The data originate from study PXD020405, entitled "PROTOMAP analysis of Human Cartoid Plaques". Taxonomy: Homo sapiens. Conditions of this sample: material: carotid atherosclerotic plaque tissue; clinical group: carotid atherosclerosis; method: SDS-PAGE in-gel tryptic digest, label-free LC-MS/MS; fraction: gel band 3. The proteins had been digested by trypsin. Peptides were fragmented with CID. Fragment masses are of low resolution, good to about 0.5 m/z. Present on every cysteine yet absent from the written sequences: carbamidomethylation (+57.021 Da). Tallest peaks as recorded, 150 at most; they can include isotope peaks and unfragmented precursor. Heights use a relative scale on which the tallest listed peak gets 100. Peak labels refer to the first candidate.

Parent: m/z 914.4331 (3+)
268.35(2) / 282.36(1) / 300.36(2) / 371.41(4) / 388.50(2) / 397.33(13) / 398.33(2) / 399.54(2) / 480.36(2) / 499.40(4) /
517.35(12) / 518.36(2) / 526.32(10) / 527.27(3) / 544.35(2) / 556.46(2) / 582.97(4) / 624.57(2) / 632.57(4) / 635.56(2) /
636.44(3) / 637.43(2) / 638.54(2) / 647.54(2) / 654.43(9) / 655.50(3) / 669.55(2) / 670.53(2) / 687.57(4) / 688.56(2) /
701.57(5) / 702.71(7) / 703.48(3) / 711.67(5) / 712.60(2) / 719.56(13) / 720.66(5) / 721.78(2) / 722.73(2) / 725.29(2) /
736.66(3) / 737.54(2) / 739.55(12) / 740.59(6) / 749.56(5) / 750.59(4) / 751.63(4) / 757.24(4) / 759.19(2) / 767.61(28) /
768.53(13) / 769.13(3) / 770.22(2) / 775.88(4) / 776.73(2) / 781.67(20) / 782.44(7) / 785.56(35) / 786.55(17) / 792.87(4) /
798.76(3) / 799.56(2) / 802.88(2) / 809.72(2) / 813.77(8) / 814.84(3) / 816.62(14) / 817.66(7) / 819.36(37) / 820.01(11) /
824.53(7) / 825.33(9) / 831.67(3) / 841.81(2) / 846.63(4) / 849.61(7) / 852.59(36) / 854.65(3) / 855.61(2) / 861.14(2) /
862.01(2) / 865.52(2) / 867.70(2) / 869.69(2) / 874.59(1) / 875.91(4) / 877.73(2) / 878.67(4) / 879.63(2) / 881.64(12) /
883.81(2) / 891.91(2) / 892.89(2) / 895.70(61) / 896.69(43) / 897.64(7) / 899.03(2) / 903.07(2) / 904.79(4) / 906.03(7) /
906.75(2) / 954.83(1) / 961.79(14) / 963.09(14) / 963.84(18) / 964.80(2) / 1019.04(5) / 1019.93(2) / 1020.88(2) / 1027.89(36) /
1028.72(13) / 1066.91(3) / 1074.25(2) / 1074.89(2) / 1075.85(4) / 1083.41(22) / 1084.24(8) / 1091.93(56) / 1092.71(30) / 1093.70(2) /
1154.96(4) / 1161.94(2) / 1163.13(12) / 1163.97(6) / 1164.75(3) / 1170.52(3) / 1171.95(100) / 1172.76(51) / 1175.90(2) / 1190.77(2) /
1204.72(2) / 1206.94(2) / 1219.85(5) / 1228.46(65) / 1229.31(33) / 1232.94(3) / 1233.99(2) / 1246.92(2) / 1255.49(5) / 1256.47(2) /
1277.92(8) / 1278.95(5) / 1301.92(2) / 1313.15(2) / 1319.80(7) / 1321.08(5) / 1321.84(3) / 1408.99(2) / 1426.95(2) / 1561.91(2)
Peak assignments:
647.54,y11(2+)
781.67,y19(3+)
816.62,b7
817.66,b7 13C
819.36,y20(3+)
824.53,y14(2+)
852.59,y21(3+)
881.64,y22(3+)
906.03,y15(2+)
963.84,y16(2+)
1027.89,y17(2+)
1083.41,y18-H2O(2+) or y18-NH3(2+)
1091.93,y18(2+)
1163.13,y19-H2O(2+)
1171.95,y19(2+)
1228.46,y20(2+)
1277.92,y21(2+)
Interpretation: VSVLCQEN(deam)YLIQEGEEITCKDGR
Confidence in the match: 50%
Other possibilities: VSVLCQENYLIQ(deam)EGEEITCKDGR (35%)
These differ only in where the modification sits.
Protein: Complement factor H (CFH, P08603)
Species: Homo sapiens